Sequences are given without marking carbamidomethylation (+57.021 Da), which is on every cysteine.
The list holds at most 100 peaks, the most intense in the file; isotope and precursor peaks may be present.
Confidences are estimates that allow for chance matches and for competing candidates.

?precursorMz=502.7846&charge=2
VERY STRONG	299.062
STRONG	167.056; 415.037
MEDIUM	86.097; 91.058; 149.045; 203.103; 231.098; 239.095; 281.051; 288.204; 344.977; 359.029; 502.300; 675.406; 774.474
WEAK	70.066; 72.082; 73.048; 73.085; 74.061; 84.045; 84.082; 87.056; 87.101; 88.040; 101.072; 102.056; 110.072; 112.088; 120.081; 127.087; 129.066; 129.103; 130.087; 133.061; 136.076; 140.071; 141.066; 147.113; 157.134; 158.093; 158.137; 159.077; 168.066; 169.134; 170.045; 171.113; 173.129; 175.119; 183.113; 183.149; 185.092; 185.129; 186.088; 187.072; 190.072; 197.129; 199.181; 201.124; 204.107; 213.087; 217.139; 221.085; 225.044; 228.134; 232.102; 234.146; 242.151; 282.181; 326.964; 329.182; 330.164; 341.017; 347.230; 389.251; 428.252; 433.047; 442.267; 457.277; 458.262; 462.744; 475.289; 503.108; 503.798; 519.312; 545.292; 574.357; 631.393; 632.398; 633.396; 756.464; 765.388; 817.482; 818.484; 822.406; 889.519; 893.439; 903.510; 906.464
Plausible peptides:
1) TEVTVQLSK - firm
Modifications: none
Elemental formula: C43H77N11O16
Theoretical neutral mass: 1003.5550 Da
Precursor error: -0.3 ppm
Backbone bonds with an ion: 8 of 8
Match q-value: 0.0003
Measured neutral mass: 1003.555 Da
Residues the ladder does not order: none
Fragment ions: 72.082 immonium V, 73.085 immonium V isotope, 74.061 a1+, 84.045 immonium E-H2O, 84.082 immonium K-NH3, 86.097 immonium L/I, 87.101 immonium L/I isotope, 101.072 immonium Q, 102.056 immonium E, 129.103 y1-H2O+, 130.087 y1-NH3+, 147.113 y1+, 203.103 a2+, 204.107 a2+ isotope, 213.087 b2-H2O+, 231.098 b2+, 232.102 b2+ isotope, 234.146 y2+, 329.182 TVQ internal, 330.164 b3+, 347.230 y3+, 428.252 VTVQ internal, 442.267 TVQL internal, 457.277 y4-H2O+, 458.262 y4-NH3+, 475.289 y4+, 574.357 y5+, 675.406 y6+, 756.464 y7-H2O+, 774.474 y7+, 903.510 y8+

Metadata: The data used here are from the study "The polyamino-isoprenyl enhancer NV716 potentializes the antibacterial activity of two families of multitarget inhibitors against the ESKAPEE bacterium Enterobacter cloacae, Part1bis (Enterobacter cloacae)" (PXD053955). Sample: Enterobacter cloacae. Sample conditions: strain: ATCC 23355; material: cell lysate; extract: streptavidin enrichment of click-labelled proteins. Protease: trypsin. MS used: Q Exactive Plus. Note that fragments of known charge are reported as if singly charged.